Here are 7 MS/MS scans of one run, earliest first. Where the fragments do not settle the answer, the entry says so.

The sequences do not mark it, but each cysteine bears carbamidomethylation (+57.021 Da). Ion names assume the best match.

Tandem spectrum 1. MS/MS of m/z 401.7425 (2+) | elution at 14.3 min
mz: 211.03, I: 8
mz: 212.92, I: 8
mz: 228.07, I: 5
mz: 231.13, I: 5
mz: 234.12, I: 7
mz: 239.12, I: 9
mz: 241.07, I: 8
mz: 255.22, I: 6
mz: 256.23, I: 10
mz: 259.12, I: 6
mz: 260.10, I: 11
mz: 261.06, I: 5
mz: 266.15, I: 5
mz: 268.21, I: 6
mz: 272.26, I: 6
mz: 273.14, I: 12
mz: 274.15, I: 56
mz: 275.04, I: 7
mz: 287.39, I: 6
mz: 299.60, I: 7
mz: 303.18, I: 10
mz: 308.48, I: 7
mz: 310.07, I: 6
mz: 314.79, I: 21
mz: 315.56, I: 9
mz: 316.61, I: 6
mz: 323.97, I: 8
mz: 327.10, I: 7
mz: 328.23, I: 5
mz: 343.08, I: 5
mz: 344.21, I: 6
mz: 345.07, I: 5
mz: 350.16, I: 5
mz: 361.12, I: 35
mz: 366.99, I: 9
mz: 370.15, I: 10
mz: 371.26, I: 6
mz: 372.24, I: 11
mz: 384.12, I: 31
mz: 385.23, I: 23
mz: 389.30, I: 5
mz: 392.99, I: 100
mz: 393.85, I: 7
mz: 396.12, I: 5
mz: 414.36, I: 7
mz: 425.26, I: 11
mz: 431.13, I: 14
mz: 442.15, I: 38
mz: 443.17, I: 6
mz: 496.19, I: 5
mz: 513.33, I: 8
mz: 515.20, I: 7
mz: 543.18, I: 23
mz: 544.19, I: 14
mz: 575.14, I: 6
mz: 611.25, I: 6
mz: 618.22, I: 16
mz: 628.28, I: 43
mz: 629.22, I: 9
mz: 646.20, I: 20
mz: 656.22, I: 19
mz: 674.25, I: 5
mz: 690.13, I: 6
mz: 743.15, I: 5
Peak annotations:
y2 +LK: 260.10
y3 +T: 361.12
y6 +IGD: 646.20
b3 +RIG: 327.10
b4 +D: 442.15
b5 +T: 543.18
b6 +L: 656.22
y3-NH3: 344.21
b3-NH3: 310.07
a6 or y6-H2O: 628.28
p-H2O 2+: 392.99
b4 isotope: 443.17
Interpretation: RIGDTLK 50%; alternatively another sequence or form 50%

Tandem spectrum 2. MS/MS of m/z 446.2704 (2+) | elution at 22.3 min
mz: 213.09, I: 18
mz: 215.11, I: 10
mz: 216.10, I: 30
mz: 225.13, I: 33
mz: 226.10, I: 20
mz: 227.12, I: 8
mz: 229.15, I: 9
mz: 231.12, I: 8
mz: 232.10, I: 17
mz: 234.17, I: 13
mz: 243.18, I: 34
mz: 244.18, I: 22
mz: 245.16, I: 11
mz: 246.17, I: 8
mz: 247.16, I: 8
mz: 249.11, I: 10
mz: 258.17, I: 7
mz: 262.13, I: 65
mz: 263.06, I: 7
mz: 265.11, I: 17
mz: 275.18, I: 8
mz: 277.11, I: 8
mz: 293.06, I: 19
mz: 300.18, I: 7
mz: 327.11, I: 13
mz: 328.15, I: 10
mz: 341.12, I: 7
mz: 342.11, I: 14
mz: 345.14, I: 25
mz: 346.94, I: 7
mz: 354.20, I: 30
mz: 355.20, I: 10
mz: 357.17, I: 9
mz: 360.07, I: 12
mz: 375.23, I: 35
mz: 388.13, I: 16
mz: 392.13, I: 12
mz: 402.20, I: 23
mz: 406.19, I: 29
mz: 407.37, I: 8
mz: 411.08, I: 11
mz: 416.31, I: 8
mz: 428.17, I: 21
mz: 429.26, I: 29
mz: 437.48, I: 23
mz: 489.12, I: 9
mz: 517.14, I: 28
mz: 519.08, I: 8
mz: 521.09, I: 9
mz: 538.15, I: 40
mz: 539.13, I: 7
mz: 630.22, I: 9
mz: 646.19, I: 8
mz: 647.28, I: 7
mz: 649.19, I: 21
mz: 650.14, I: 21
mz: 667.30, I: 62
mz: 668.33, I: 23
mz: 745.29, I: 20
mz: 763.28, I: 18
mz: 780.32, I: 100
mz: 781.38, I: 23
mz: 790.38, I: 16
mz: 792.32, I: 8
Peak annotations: no ion series assigned
Interpretation: no confident match

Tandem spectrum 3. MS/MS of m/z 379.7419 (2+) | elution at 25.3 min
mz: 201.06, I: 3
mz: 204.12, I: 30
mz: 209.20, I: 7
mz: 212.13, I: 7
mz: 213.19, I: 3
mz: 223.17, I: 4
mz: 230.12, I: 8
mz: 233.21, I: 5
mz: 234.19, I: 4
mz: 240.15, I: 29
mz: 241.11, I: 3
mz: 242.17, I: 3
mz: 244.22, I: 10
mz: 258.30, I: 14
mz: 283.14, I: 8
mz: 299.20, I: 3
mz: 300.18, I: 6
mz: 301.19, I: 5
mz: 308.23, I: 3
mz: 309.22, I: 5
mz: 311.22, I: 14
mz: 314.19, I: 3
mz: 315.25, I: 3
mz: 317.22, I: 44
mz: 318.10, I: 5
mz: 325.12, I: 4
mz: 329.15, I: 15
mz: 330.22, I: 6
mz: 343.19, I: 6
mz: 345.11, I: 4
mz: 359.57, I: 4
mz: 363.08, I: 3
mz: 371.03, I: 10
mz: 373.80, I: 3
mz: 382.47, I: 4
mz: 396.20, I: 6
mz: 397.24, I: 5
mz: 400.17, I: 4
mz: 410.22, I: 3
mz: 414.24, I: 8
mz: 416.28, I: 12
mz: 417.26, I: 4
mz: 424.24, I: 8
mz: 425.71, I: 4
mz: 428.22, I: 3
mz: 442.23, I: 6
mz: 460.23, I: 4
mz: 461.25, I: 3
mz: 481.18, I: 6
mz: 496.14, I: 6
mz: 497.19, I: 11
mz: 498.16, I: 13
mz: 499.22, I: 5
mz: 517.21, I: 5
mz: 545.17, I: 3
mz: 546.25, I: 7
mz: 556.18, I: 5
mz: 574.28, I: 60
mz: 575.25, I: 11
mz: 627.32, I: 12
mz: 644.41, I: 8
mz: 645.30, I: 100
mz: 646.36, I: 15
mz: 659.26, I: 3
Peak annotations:
y2 +GK: 204.12
y3 +L: 317.22
y4 +V: 416.28
y5 +T: 517.21
y6 +G: 574.28
y7 +A: 645.30
b3 +IAG: 242.17
b4 +T: 343.19
b5 +V: 442.23
y3-H2O: 299.20
y3-NH3: 300.18
y7-H2O: 627.32
b4-H2O: 325.12
b5-H2O: 424.24
a5: 414.24
p-H2O 2+: 371.03
y4 isotope: 417.26
y6 isotope: 575.25
y7 isotope: 646.36
Interpretation: IAGTVLGK 95%

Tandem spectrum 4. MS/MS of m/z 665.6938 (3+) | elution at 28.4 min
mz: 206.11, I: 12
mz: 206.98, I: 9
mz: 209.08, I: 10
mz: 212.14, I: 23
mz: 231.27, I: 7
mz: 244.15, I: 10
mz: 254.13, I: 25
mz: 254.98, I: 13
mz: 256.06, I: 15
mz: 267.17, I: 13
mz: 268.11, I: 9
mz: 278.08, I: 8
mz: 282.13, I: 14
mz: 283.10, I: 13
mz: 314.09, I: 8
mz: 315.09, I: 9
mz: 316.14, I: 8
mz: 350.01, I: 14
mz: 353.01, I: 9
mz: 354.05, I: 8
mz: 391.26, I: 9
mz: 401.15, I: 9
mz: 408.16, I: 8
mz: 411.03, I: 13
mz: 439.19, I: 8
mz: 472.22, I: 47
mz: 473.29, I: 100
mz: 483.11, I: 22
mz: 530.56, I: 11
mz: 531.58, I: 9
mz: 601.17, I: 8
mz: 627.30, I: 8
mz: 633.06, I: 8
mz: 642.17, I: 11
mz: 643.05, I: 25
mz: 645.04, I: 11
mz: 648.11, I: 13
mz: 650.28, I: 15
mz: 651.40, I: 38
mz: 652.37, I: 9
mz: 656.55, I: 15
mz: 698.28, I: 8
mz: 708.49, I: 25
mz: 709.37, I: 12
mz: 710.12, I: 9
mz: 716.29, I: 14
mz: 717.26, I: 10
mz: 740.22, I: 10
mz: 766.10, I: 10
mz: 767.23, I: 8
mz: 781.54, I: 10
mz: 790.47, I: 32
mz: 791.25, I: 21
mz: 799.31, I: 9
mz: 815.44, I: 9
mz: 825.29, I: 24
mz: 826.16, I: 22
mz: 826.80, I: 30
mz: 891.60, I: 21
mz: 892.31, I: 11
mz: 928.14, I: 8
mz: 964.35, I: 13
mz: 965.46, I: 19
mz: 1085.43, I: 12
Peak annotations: no ion series assigned
Interpretation: unidentified

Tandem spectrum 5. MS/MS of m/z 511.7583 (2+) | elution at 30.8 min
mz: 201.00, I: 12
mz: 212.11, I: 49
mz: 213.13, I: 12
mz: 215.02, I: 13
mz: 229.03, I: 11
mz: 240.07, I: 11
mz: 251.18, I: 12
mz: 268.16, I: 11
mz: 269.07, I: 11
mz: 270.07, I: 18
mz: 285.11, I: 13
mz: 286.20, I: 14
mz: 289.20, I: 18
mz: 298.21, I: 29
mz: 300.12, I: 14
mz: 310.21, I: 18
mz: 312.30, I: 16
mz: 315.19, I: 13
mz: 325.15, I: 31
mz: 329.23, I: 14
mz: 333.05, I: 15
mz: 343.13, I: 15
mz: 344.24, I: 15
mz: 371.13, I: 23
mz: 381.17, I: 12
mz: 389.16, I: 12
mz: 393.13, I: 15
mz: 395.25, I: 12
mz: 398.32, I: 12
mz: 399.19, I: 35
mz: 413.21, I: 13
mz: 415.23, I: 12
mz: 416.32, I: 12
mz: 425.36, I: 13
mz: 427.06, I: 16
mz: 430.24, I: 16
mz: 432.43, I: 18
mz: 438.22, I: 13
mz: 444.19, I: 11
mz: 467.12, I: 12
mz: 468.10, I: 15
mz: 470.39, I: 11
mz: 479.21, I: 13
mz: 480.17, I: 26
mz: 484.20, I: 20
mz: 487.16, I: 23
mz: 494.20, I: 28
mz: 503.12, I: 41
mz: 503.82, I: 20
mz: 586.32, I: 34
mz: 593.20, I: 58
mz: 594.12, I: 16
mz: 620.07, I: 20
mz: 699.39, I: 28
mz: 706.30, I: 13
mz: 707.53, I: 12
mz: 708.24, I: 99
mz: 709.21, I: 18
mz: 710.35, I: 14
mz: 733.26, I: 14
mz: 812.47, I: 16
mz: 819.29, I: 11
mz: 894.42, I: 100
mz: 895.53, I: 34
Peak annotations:
y3 +SMR: 393.13
y4 +S: 480.17
y5 +L: 593.20
y6 +D: 708.24
y7 +W: 894.42
b2 +KW: 315.19
b3 +D: 430.24
b2-NH3: 298.21
b3-NH3: 413.21
p-H2O 2+: 503.12
y5 isotope: 594.12
y6 isotope: 709.21
y7 isotope: 895.53
Interpretation: KWDLSSMR 85%; alternatively another sequence or form 15%

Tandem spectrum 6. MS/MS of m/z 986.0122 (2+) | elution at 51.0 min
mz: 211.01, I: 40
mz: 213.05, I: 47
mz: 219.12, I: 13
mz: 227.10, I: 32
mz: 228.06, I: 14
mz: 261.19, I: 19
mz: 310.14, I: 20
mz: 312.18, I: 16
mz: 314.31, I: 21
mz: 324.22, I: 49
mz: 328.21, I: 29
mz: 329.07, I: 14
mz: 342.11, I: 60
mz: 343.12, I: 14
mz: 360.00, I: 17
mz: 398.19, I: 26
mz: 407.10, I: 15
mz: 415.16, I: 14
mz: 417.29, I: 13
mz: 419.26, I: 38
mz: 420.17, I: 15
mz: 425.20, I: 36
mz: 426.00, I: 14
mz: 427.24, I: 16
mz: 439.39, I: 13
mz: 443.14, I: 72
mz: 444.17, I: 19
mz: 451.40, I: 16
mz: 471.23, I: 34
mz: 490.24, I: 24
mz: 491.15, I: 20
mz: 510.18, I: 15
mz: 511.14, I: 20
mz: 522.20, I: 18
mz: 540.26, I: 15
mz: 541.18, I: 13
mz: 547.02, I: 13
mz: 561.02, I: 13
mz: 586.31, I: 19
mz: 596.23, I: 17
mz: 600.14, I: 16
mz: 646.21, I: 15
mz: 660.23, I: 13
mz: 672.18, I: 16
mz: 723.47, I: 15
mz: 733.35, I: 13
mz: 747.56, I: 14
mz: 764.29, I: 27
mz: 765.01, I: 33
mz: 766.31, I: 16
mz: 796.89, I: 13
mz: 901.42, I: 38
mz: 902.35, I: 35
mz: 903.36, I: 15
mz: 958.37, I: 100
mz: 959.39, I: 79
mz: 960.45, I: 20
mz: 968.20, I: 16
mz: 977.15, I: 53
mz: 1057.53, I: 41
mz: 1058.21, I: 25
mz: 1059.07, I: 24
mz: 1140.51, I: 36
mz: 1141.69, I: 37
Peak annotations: no ion series assigned
Interpretation: unassigned

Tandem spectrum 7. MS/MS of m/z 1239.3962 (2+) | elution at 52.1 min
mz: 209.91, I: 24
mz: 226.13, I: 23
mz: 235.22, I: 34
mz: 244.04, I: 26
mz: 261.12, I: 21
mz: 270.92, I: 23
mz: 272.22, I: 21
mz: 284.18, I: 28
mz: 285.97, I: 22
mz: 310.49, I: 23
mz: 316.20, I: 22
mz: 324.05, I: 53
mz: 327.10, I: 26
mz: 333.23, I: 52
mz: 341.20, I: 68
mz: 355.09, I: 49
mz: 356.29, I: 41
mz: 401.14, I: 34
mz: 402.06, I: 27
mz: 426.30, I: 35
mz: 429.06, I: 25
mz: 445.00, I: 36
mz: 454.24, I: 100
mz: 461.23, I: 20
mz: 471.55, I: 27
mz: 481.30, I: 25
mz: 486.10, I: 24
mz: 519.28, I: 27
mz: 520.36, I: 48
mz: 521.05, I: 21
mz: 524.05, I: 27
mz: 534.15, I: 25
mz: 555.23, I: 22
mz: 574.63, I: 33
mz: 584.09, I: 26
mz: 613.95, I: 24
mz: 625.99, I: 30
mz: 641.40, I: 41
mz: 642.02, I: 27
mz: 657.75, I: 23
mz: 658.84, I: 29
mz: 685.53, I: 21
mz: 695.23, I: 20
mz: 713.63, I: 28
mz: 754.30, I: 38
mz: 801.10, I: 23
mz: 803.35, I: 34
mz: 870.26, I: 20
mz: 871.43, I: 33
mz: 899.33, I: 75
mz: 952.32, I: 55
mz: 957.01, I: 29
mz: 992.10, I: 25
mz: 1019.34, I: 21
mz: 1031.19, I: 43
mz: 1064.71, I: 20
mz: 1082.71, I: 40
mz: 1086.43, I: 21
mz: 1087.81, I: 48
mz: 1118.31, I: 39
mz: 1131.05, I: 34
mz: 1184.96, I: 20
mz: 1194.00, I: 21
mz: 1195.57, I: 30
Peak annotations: no ion series assigned
Interpretation: no peptide assigned

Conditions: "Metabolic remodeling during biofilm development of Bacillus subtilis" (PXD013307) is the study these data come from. In terms of species, the sample is from Bacillus subtilis subsp. subtilis NCIB 3610 = ATCC 6051 = DSM 10. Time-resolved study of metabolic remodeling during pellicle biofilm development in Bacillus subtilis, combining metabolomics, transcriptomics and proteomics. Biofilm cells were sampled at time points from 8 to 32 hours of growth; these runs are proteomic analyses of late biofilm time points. Sample details: strain: NCIB 3610; material: pellicle biofilm cells; time: 28 h. For digestion, trypsin was used. Fragmentation by HCD. Low-resolution MS/MS; allow 0.5 m/z on fragment masses.